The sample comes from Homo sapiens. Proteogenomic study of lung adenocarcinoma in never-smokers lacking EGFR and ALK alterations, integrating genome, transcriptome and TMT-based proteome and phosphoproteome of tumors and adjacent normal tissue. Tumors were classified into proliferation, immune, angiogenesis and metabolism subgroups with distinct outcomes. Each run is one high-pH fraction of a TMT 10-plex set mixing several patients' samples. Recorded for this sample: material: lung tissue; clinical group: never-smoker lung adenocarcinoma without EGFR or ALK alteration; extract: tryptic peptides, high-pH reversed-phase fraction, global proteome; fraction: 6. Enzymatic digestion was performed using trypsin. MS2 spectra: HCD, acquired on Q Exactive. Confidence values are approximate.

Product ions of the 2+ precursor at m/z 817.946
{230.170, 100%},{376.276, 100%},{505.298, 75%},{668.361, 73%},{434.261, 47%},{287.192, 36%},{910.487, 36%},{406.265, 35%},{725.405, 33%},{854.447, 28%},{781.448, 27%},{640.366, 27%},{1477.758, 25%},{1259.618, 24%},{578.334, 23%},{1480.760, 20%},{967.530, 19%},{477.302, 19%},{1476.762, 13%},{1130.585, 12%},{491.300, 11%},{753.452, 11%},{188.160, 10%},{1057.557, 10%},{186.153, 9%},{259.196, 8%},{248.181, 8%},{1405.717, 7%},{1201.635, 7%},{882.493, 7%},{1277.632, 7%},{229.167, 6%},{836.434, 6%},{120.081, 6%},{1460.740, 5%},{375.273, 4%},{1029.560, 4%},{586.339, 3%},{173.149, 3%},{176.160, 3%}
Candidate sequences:
1) [+229.1629]-GFAYIEFSDK[+229.1629]: 99%
Mods: a TMT 6/10/11-plex tag on the N-terminus and a TMT 6/10/11-plex tag on K10; Elemental formula: C72[13C]8H117N13[15N]2O21; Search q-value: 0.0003; Observed mass: 1633.877 Da
Fragment ions:
m/z 376.276: y1
m/z 491.300: y2
m/z 578.334: y3
m/z 725.405: y4
m/z 854.447: y5
m/z 967.530: y6
m/z 1130.585: y7
m/z 1201.635: y8
m/z 287.192: b1
m/z 434.261: b2
m/z 505.298: b3
m/z 668.361: b4
m/z 781.448: b5
m/z 910.487: b6
m/z 1057.557: b7
m/z 1259.618: b9
m/z 836.434: y5-H2O
m/z 259.196: a1
m/z 406.265: a2
m/z 477.302: a3
m/z 640.366: a4
m/z 753.452: a5
m/z 882.493: a6
m/z 1029.560: a7
m/z 120.081: imm F
m/z 230.170: tag ion